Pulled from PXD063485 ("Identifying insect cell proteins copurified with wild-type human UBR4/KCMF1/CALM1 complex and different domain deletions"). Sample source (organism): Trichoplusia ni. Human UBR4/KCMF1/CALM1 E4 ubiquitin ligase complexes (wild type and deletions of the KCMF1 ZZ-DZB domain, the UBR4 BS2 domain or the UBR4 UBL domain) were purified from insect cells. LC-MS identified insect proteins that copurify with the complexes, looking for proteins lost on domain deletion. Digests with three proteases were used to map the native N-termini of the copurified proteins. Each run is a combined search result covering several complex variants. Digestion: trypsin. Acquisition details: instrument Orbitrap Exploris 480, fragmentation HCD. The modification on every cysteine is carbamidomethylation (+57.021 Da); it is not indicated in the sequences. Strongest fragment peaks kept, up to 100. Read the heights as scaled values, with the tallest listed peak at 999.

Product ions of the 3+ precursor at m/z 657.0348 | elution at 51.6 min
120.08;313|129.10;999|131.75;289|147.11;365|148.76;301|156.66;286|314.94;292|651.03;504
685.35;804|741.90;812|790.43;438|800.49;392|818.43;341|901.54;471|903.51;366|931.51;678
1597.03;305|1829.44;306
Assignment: RQELSGFLHTAELLQVK, fairly high
Mods: none
Chemical formula: C88H145N25O26
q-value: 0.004
Protein: Longitudinals lacking protein-like (LOC113503872, A0A7E5WN91)
Position in protein: 97-113
Taxon: Trichoplusia ni
Interpreted peaks:
- imm F, 120.08
- y1-H2O+, 129.10
- y1+, 147.11
- precursor-H2O+++, 651.03
- b12++, 685.35
- b13++, 741.90
- a7+, 790.43
- y7+, 800.49
- b7+, 818.43
- y8+, 901.54
- a8+, 903.51
- b8+, 931.51